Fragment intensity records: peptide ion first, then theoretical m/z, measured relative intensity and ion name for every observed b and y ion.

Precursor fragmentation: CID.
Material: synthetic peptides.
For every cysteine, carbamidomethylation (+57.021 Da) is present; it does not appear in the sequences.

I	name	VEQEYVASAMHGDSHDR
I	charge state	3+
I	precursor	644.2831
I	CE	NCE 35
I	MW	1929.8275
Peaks
229.118 7 b2+
257.622 2 y4++
357.177 3 b3+
412.176 2 y7++
477.696 2 y8++
486.219 3 b4+
513.215 3 y9++
514.237 3 y4+
556.731 14 y10++
592.249 19 y11++
623.282 1 b11++
629.264 2 y5+
686.285 3 y6+
723.315 29 y13++
748.351 3 b6+
787.836 34 y14++
819.388 2 b7+
823.344 2 y7+
851.866 100 y15++
878.865 2 b16++
916.387 11 y16++
1112.454 3 y10+

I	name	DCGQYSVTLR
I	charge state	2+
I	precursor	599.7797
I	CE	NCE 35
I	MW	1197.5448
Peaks
175.119 3 y1+
276.065 39 b2+
288.203 10 y2+
333.086 7 b3+
389.251 61 y3+
461.145 33 b4+
462.251 3 y8++
488.319 23 y4+
542.266 13 y9++
575.351 68 y5+
624.208 33 b5+
711.240 9 b6+
738.414 100 y6+
810.309 16 b7+
866.473 14 y7+
911.356 6 b8+
923.495 92 y8+
1024.440 6 b9+

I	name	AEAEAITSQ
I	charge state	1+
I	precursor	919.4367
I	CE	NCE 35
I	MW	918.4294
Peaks
272.124 8 b3+
335.156 3 y3+
401.167 10 b4+
448.240 12 y4+
472.204 21 b5+
519.277 10 y5+
585.288 100 b6+
648.320 6 y6+
686.336 72 b7+
719.357 6 y7+
773.368 57 b8+